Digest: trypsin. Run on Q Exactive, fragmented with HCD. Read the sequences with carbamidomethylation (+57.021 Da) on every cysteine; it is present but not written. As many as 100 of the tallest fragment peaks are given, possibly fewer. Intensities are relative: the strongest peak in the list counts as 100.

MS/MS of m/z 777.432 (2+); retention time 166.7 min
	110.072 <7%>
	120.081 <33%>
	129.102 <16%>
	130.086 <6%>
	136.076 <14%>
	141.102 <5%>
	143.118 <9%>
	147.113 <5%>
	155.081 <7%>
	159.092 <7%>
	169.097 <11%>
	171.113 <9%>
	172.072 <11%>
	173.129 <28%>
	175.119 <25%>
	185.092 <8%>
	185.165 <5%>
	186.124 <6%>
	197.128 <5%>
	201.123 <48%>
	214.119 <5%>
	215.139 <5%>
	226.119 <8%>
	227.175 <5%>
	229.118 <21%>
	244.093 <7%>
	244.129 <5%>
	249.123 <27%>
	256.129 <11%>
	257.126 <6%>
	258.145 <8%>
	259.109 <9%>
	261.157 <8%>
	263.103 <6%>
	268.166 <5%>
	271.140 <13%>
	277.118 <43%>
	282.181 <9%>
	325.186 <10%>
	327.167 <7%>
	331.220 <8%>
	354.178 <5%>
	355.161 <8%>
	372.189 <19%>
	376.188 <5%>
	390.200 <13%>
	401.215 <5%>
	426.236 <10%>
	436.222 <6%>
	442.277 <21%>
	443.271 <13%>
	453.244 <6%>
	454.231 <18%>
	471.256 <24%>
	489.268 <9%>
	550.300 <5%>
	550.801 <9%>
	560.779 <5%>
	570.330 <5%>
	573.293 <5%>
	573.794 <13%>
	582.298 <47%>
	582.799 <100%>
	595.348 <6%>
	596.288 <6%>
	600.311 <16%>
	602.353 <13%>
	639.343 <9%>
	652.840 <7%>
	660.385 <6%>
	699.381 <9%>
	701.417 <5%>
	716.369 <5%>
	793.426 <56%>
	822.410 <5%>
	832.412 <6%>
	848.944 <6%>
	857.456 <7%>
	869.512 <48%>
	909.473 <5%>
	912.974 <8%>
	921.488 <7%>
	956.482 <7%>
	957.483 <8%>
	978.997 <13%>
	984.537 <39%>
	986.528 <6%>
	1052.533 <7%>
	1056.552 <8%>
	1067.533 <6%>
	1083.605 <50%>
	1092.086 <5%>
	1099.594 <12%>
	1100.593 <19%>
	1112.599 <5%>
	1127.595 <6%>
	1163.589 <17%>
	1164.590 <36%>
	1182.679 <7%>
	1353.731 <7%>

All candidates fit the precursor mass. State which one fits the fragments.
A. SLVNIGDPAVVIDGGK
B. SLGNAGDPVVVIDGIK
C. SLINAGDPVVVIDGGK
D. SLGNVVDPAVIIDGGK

D (SLGNVVDPAVIIDGGK).

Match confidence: secure, 99%
Matched peaks:
129.10 → y1-18
130.09 → y1-17
147.11 → y1
173.13 → a2
186.12 → y2-18
201.12 → b2
244.13 → y3-17
258.15 → b3
261.16 → y3
268.17 → PAV internal
271.14 → GNV internal
354.18 → b4-18
355.16 → b4-17
372.19 → b4
376.19 → y4
453.24 → b5-18
454.23 → b5-17
471.26 → b5
489.27 → y5
570.33 → b6
602.35 → y6
701.42 → y7
869.51 → y9
984.54 → y10
1083.61 → y11
1182.68 → y12
1353.73 → y14